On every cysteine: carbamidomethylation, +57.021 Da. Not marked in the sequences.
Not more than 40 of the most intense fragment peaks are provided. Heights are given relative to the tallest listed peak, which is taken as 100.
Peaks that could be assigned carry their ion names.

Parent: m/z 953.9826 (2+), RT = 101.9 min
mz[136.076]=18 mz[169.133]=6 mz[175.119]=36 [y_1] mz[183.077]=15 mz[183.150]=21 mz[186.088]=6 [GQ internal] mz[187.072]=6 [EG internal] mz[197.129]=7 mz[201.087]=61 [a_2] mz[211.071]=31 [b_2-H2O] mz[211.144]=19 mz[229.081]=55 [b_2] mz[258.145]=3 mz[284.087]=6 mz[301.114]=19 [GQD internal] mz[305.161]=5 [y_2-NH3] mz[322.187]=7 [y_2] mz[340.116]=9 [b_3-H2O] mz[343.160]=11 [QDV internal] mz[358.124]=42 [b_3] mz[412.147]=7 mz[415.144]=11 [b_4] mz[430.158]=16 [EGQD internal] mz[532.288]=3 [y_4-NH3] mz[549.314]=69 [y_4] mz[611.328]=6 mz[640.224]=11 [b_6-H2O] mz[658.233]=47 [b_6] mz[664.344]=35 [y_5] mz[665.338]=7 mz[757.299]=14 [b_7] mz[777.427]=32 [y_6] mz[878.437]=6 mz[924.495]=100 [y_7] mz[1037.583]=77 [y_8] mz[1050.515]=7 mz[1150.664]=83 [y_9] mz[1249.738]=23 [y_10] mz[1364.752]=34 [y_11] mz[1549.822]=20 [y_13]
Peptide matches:
* (ac)-DAEGQDVLLFIDNIFR (0.80)
* something unlisted (0.20)

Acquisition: The sample was taken from Arabidopsis thaliana. Sample conditions: strain: Col-0; material: roots; treatment: naphthyl acetic acid; dose: 5 µM; time: 3 days after treatment (17 days growth); medium: 0.3x Murashige and Skoog, 1% sucrose, liquid; extract: anti-GFP co-immunoprecipitation of crosslinked microsomes. Proteins were subjected to digestion with trypsin. Tandem mass spectra were obtained on Q Exactive.